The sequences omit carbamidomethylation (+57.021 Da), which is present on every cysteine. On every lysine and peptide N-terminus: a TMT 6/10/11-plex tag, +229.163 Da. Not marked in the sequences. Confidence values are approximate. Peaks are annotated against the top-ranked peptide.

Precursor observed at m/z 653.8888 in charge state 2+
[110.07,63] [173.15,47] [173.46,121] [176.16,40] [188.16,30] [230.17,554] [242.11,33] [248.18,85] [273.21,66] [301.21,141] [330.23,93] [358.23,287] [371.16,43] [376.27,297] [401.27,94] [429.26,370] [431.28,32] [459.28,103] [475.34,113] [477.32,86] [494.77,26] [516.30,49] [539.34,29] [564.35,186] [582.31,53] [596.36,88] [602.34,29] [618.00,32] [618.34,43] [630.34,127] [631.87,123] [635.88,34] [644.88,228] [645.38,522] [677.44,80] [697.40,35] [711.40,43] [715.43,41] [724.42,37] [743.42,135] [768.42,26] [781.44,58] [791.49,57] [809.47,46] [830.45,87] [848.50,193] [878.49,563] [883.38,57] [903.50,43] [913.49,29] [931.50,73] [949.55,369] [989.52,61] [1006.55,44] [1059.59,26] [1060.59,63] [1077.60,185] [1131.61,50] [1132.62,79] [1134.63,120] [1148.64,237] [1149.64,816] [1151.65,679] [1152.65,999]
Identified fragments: y1 at 376.27, y2 at 477.32, y3 at 564.35, y4 at 677.44, y5 at 791.49, y6 at 848.50, y7 at 949.55, b1 at 358.23, b2 at 459.28, b3 at 516.30, b4 at 630.34, b5 at 743.42, b6 at 830.45, b7 at 931.50, b7-H2O at 913.49, a1 at 330.23, a2 at 431.28, a4 at 602.34, a5 at 715.43, a7 at 903.50, parent-H2O^2+ at 644.88, parent-NH3^2+ at 645.38, cleaved tag at 230.17
Candidate: QTGNLSTK
Probability correct: 99%
Molecular formula: C50[13C]8H101N13[15N]2O18; Monoisotopic mass: 1305.7658 Da; Precursor mass error: -2.1 ppm; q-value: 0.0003; Protein match: V-type proton ATPase subunit C (CTHT_0059350, G0SEQ7); Organism: Chaetomium thermophilum; Order taken from the database: none
Probably co-isolated: AQPGQGYK (2+, m/z 653.88): b2 at 429.26, y2 at 539.34, y3 at 596.36, b5 at 711.40, y4 at 724.42, b6 at 768.42, y5 at 781.44, y6 at 878.49, y7 at 1006.55

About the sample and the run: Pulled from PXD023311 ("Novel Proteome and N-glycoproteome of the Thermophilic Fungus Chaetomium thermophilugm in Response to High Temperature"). The biological source of the sample is Thermochaetoides thermophila. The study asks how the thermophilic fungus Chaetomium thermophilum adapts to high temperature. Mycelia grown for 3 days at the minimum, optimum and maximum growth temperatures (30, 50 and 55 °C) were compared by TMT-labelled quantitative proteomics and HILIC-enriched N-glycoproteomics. Conditions of this sample: strain: CGMCC 3.17990; material: mycelium; medium: CCM medium; time: 3 days growth; temperature: 30, 50 and 55 °C mixed in one TMT set; fraction: 11. Digest: trypsin. Spectra were acquired by HCD fragmentation; the instrument was Q Exactive Plus.